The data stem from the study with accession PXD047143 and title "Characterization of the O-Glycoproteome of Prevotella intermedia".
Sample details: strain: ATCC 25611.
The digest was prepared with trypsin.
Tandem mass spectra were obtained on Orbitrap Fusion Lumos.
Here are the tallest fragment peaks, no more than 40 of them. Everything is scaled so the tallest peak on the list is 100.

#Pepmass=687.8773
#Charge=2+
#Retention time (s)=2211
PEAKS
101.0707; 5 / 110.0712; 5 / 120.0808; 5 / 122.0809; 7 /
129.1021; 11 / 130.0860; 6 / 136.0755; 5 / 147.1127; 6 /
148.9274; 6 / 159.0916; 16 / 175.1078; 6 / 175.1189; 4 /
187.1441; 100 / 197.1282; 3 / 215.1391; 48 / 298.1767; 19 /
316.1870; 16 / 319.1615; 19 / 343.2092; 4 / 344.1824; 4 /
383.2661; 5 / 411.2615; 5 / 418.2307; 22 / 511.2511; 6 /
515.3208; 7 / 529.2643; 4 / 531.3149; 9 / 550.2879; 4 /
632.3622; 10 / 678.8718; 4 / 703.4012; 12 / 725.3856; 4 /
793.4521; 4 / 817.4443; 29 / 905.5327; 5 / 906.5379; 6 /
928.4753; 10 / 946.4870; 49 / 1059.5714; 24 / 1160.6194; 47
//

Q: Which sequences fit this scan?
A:
1. TLTLENATIVGDK - 0.99

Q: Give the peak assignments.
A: 147.1127 -> y1+; 319.1615 -> y3+; 418.2307 -> y4+; 531.3149 -> y5+; 632.3622 -> y6+; 703.4012 -> y7+; 817.4443 -> y8+; 946.4870 -> y9+; 1059.5714 -> y10+; 1160.6194 -> y11+; 215.1391 -> b2+; 316.1870 -> b3+; 129.1021 -> y1-H2O+; 130.0860 -> y1-NH3+; 928.4753 -> y9-H2O+; 197.1282 -> b2-H2O+; 298.1767 -> b3-H2O+; 411.2615 -> b4-H2O+; 725.3856 -> b7-H2O+; 187.1441 -> a2+; 678.8718 -> prec-H2O++; 344.1824 -> int(TLE)

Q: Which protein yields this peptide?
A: Peptidase (CTI16_01860, A0AAJ3RII2), residues 63 to 75; number of other genes with the same peptide: 8.